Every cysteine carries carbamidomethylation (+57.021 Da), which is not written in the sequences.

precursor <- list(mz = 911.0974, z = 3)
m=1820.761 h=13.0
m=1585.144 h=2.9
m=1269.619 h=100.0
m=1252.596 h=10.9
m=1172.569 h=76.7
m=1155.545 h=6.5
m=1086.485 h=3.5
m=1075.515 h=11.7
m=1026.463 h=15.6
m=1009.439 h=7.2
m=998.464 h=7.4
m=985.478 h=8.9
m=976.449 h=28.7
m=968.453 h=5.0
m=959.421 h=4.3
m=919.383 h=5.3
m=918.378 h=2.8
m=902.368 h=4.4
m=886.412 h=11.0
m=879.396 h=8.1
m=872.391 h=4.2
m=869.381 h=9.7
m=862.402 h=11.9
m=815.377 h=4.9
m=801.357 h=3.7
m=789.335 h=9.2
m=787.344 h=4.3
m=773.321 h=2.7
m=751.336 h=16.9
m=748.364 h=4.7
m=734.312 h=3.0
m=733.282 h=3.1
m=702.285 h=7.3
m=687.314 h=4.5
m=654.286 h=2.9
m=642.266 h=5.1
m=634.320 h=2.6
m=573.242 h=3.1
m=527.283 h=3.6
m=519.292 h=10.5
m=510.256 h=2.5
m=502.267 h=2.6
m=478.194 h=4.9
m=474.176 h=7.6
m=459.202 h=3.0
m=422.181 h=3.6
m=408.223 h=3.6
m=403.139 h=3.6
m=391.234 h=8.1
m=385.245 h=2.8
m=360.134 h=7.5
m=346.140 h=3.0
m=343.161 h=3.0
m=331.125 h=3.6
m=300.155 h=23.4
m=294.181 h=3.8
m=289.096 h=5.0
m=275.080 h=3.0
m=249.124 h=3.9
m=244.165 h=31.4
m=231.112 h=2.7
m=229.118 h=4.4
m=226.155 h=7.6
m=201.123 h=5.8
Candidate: ALDLNCQAVFTDNPPVNNNDQFPK
P(correct): 99%
Also possible: none
PTMs: only the fixed ones
Calculated monoisotopic mass: 2730.2708 Da
Precursor mass error: -0.1 ppm
Explained peaks:
m=1820.761 h=13.0 <?>
m=1585.144 h=2.9 <?>
m=1269.619 h=100.0 <y11>
m=1252.596 h=10.9 <y11-NH3>
m=1172.569 h=76.7 <y10>
m=1155.545 h=6.5 <y10-NH3>
m=1086.485 h=3.5 <?>
m=1075.515 h=11.7 <y9>
m=1026.463 h=15.6 <?>
m=1009.439 h=7.2 <?>
m=998.464 h=7.4 <?>
m=985.478 h=8.9 <b9>
m=976.449 h=28.7 <y8>
m=968.453 h=5.0 <b9-NH3>
m=959.421 h=4.3 <y8-NH3>
m=919.383 h=5.3 <?>
m=918.378 h=2.8 <?>
m=902.368 h=4.4 <?>
m=886.412 h=11.0 <b8>
m=879.396 h=8.1 <?>
m=872.391 h=4.2 <?>
m=869.381 h=9.7 <b8-NH3>
m=862.402 h=11.9 <y7>
m=815.377 h=4.9 <b7>
m=801.357 h=3.7 <?>
m=789.335 h=9.2 <?>
m=787.344 h=4.3 <?>
m=773.321 h=2.7 <?>
m=751.336 h=16.9 <?>
m=748.364 h=4.7 <y6>
m=734.312 h=3.0 <?>
m=733.282 h=3.1 <?>
m=702.285 h=7.3 <?>
m=687.314 h=4.5 <b6>
m=654.286 h=2.9 <int PVNNND>
m=642.266 h=5.1 <?>
m=634.320 h=2.6 <y5>
m=573.242 h=3.1 <?>
m=527.283 h=3.6 <b5>
m=519.292 h=10.5 <y4>
m=510.256 h=2.5 <b5-NH3>
m=502.267 h=2.6 <y4-NH3>
m=478.194 h=4.9 <int FTDN>
m=474.176 h=7.6 <int NCQA>
m=459.202 h=3.0 <int CQAV>
m=422.181 h=3.6 <?>
m=408.223 h=3.6 <int NPPV>
m=403.139 h=3.6 <int NCQ>
m=391.234 h=8.1 <y3>
m=385.245 h=2.8 <?>
m=360.134 h=7.5 <int CQA>
m=346.140 h=3.0 <?>
m=343.161 h=3.0 <int DLN>
m=331.125 h=3.6 <int TDN>
m=300.155 h=23.4 <b3>
m=294.181 h=3.8 <int PPV>
m=289.096 h=5.0 <int CQ>
m=275.080 h=3.0 <int NC>
m=249.124 h=3.9 <int FT>
m=244.165 h=31.4 <y2>
m=231.112 h=2.7 <int FT-H2O>
m=229.118 h=4.4 <int LD>
m=226.155 h=7.6 <y2-H2O>
m=201.123 h=5.8 <int LD-CO>

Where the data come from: In terms of species, the sample is from Schistosoma mansoni. The sample: material: esophageal fragment; time: adult, 45 days after mouse infection. For digestion, trypsin was used.